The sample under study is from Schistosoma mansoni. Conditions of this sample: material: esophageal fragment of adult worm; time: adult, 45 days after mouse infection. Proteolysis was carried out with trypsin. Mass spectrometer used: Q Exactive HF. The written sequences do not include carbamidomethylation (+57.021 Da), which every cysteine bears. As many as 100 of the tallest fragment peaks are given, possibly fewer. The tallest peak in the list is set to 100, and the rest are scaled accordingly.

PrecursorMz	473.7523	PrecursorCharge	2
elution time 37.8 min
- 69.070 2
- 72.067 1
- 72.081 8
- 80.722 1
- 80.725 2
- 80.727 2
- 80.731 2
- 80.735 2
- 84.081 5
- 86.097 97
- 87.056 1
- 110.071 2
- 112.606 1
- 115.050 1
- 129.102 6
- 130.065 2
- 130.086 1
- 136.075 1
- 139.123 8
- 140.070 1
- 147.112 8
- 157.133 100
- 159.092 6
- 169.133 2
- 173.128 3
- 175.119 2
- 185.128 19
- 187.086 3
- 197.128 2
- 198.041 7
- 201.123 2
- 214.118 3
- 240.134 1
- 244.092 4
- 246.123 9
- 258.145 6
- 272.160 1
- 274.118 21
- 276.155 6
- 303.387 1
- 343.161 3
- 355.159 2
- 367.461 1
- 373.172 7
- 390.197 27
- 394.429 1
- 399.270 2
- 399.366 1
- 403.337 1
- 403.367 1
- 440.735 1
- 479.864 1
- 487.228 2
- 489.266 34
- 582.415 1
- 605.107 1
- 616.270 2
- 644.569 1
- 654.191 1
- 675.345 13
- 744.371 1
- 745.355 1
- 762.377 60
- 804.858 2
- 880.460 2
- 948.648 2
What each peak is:
  147.11 y1
  276.16 y2
  390.20 y3
  489.27 y4
  675.35 y5
  762.38 y6
  185.13 b2
  272.16 b3
  129.10 y1-H2O
  130.09 y1-NH3
  258.15 y2-H2O
  373.17 y3-NH3
  744.37 y6-H2O
  745.36 y6-NH3
  157.13 a2
  173.13 int. IS-CO
  201.12 int. IS
  214.12 int. VN
  244.09 int. NE
  246.12 int. SW-CO
  274.12 int. SW
  343.16 int. VNE
  487.23 int. SWVN
  72.08 Imm-V
  84.08 Imm-K-NH3
  86.10 Imm-L/I
  87.06 Imm-N
  159.09 Imm-W
Top candidate: AISWVNEK
Confidence: 99%
Elemental formula: C43H67N11O13; Calculated monoisotopic mass: 945.4920 Da; Mass error: -2.0 ppm; Explained intensity: 87%; Residues whose order the peaks leave open: A1-I2